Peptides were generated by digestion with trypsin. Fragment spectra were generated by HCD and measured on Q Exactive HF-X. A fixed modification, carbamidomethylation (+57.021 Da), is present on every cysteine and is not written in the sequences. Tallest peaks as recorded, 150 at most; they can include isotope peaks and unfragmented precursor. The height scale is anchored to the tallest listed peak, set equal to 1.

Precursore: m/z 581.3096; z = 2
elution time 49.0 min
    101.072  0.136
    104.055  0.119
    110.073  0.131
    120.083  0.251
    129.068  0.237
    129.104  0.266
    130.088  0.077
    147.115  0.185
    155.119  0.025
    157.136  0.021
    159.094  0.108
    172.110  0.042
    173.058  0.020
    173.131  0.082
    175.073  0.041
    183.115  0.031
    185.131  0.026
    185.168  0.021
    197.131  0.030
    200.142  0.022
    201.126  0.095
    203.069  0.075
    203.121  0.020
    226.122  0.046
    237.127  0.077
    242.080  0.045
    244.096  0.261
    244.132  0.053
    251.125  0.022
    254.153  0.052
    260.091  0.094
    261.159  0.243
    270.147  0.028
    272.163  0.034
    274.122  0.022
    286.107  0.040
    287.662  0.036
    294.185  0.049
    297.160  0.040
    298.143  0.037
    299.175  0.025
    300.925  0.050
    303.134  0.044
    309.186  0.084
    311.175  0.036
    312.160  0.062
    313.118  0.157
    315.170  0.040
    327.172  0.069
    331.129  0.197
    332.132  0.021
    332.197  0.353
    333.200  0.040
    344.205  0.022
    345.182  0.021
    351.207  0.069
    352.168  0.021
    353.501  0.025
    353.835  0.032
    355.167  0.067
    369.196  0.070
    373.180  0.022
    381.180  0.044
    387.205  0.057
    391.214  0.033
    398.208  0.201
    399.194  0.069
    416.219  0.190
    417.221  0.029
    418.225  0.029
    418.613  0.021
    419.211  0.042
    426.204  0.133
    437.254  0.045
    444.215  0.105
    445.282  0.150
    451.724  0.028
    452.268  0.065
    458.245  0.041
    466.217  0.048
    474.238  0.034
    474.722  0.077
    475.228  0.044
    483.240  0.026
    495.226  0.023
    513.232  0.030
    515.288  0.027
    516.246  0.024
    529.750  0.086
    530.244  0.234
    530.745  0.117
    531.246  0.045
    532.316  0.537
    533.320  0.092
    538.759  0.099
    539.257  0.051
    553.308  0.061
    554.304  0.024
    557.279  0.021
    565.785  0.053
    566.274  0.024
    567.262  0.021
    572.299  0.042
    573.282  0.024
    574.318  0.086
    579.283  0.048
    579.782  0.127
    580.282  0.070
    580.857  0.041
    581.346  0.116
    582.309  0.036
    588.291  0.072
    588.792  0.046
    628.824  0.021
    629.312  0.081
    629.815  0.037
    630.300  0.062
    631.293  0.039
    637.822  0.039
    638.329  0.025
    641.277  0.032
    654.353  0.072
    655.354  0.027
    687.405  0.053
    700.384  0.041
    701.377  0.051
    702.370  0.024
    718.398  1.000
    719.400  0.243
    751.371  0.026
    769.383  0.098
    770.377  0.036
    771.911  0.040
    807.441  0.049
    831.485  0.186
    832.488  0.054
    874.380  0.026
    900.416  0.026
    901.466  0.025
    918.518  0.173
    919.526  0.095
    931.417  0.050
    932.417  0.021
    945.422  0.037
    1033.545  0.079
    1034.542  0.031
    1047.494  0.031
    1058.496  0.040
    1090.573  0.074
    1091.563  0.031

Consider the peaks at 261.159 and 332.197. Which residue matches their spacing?
A difference of 71.038 is observed; it matches alanine (A), residue mass 71.037.

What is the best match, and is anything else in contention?
AGDSLWSIANK
Estimated probability: 99%

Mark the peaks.
147.115	y1
261.159	y2
332.197	y3
445.282	y4
532.316	y5
718.398	y6
831.485	y7
918.518	y8
1033.545	y9
1090.573	y10
129.068	b2
244.096	b3
331.129	b4
444.215	b5
630.300	b6
129.104	y1-18
130.088	y1-17
244.132	y2-17
315.170	y3-17
515.288	y5-17
700.384	y6-18
701.377	y6-17
313.118	b4-18
426.204	b5-18
101.072	a2
303.134	a4
416.219	a5
572.299	p-18(2+)
157.136	int(IA-28)
173.058	int(GD)
173.131	int(SL-28)
175.073	int(DS-28)
183.115	int(SL-18)
185.131	int(IA)
201.126	int(SL)
203.069	int(DS)
242.080	int(GDS-18)
254.153	int(SIA-18)
260.091	int(GDS)
272.163	int(SIA)
274.122	int(WS)
299.175	int(IAN)
369.196	int(SLW-18)
387.205	int(SLW)
458.245	int(WSIA)
474.238	int(SLWS)
159.094	immonium W
332.132	b4 isotope
333.200	y3 isotope
417.221	a5 isotope
533.320	y5 isotope
719.400	y6 isotope
832.488	y7 isotope
919.526	y8 isotope
1034.542	y9 isotope
Likely co-fragmented peptide: MAGDRLDDAIIHYVR, charge 3, m/z 582.31; its peaks: y3 437.254, y4 574.318, y5 687.405, b8 874.380, b9 945.422